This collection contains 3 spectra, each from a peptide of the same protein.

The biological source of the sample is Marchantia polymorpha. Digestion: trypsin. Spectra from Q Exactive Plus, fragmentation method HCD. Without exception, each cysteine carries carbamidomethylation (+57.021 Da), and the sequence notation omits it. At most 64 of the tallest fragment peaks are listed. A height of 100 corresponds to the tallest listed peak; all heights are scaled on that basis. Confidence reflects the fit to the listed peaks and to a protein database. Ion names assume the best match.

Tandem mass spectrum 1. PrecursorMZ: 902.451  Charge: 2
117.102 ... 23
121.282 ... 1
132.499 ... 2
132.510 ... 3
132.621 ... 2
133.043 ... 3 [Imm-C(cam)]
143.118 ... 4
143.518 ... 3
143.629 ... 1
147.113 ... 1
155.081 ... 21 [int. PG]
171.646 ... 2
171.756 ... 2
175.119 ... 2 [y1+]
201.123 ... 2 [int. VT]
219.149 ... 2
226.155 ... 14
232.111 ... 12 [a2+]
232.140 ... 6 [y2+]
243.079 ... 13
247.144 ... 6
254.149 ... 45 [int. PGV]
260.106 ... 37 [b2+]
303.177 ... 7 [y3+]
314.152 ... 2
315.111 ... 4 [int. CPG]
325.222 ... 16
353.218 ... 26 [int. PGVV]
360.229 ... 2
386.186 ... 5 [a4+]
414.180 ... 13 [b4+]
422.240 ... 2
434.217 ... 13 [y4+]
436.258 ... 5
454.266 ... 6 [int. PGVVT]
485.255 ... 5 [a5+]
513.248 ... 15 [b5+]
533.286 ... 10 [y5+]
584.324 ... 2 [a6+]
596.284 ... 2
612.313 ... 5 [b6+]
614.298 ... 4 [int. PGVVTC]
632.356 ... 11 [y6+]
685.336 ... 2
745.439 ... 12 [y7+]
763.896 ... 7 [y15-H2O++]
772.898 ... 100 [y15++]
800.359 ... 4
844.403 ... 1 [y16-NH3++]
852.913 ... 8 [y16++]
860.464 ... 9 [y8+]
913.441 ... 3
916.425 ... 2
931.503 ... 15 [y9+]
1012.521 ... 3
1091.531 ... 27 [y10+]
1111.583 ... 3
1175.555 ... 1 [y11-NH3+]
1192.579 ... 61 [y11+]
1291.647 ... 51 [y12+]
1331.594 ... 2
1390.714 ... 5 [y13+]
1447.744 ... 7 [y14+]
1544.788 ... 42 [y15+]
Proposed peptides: {"VCPGVVTCADIVVMAGR": "99%"}

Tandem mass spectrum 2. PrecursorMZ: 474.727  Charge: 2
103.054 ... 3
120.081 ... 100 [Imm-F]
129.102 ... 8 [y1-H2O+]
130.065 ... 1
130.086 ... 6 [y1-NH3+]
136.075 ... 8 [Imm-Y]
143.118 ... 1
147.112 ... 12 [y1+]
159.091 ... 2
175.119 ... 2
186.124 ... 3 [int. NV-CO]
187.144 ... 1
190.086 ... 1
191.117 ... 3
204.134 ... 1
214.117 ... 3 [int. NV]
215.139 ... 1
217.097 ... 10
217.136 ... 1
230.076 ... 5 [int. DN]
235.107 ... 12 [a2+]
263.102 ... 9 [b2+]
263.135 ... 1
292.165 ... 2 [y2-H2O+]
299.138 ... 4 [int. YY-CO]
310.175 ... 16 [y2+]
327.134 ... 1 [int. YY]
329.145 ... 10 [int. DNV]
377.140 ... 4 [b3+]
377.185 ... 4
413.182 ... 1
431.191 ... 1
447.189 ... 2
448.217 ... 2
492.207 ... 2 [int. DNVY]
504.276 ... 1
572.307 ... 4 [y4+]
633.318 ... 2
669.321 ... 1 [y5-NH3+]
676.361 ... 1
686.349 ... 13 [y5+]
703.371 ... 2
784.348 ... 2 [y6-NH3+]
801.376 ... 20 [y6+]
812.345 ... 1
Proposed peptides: {"FDNVYYK": "99%"}

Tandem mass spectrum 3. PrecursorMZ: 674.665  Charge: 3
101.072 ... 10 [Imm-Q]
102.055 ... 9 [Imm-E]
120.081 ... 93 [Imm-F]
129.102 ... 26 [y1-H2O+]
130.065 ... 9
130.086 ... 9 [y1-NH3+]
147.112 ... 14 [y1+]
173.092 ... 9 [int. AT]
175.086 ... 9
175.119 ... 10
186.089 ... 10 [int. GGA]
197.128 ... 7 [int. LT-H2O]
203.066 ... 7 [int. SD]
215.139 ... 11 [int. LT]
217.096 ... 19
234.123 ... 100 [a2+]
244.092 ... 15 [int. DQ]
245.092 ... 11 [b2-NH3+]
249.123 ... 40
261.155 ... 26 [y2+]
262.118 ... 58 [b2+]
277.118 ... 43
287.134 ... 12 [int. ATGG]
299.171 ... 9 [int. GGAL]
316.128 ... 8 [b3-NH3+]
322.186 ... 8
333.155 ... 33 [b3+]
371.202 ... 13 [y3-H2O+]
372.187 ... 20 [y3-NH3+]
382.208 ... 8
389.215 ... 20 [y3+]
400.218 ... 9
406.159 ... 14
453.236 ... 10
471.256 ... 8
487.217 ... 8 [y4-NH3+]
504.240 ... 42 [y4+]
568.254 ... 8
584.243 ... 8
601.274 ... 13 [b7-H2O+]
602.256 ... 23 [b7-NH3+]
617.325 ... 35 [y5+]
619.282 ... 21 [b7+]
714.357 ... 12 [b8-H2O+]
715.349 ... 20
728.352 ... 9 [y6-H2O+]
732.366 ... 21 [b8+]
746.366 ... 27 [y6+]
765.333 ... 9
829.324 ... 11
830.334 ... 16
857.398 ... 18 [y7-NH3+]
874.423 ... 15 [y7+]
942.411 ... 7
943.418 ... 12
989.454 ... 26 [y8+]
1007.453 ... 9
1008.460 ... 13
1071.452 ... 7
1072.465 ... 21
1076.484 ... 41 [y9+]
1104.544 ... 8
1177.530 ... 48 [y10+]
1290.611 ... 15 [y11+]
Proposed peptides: {"NFATGGALLTSDQELDQNK": "99%"}

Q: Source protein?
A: peroxidase (AXG93_1847s1510, A0A176VIS0).

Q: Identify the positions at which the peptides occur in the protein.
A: VCPGVVTCADIVVMAGR (253-269), FDNVYYK (383-389), NFATGGALLTSDQELDQNK (390-408).

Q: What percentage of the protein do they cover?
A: Of 481 residues, they cover 43 (9%).